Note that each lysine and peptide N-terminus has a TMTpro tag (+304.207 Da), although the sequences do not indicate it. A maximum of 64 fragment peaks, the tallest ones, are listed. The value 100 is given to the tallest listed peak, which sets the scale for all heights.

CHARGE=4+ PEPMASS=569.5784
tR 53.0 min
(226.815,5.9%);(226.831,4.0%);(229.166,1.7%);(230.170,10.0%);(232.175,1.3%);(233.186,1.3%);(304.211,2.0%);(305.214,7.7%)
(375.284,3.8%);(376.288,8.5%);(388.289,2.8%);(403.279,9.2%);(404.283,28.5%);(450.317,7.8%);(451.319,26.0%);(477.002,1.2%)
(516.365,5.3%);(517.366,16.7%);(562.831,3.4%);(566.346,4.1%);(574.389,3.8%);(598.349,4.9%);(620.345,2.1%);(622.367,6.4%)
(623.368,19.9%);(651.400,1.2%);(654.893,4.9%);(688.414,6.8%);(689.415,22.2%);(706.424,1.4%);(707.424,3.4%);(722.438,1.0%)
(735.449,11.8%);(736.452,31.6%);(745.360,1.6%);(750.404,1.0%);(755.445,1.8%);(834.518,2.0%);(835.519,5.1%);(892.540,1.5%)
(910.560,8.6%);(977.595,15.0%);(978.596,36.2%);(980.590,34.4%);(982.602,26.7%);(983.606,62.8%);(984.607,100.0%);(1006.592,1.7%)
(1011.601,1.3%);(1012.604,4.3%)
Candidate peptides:
1) KDSNAAIMNAAEK - very likely
Mods: only the fixed ones; Theoretical neutral mass: 2274.2824 Da; Mass error: +0.9 ppm; Share of listed intensity explained: 9%; From protein: ATP-dependent zinc metalloprotease FtsH 1 (ftsH1, Q6MLS7); Location: 618-630; Organism: Bdellovibrio bacteriovorus; Order taken from the database: K1-A5, M8-N9, A11-E12
Marked peaks:
451.319 y(1)
651.400 y(3)
722.438 y(4)
562.831 b(5) 2+
598.349 b(6) 2+
654.893 b(7) 2+
835.519 b(2)-NH3
305.214 tag ion

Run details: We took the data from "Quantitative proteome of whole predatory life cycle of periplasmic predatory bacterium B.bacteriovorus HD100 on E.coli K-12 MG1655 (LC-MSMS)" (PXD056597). The sample material stems from Bdellovibrio bacteriovorus HD100. Experimental condition: strain: HD100 and K-12 MG1655; material: cell pellet; genotype: wild type; medium: Ca/HEPES buffer. Digestion was done with trypsin. Measurements were performed with Orbitrap Fusion Lumos as the instrument.